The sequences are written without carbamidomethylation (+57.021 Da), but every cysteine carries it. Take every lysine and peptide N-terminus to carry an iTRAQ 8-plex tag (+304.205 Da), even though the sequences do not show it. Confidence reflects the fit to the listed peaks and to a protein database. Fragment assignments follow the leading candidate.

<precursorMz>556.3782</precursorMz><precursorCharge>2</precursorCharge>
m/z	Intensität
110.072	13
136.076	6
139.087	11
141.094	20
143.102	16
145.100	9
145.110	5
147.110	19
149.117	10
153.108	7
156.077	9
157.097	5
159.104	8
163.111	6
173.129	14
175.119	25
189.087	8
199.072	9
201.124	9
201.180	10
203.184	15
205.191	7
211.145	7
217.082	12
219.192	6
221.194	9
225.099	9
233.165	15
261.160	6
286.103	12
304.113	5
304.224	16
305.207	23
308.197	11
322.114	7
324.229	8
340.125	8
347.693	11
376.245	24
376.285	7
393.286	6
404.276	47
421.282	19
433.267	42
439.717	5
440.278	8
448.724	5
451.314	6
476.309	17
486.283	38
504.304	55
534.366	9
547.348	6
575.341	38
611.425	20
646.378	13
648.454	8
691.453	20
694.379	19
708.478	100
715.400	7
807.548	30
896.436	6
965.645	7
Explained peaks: y1+ at 175.12, y5+ at 611.43, y6+ at 708.48, b1+ at 404.28, y6-NH3+ at 691.45, a1+ at 376.29, internal-PPL at 308.20, internal-PLL at 324.23, internal-PPLL at 421.28, internal-PPLLI at 534.37
Proposed peptide: VPPLLIR (0.85)
Molecular formula: C46[13C]7H94N13[15N]O11; Matched intensity: 27%; Bonds covered: 3 of 6; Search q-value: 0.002; Neutral mass: 1110.742 Da; Order not fixed by the main ion series: P3-I6

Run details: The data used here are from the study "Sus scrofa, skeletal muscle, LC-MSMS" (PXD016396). Source organism: Sus scrofa domesticus. Cleavage enzyme: trypsin. Note that the data were acquired on Orbitrap Fusion with HCD fragmentation.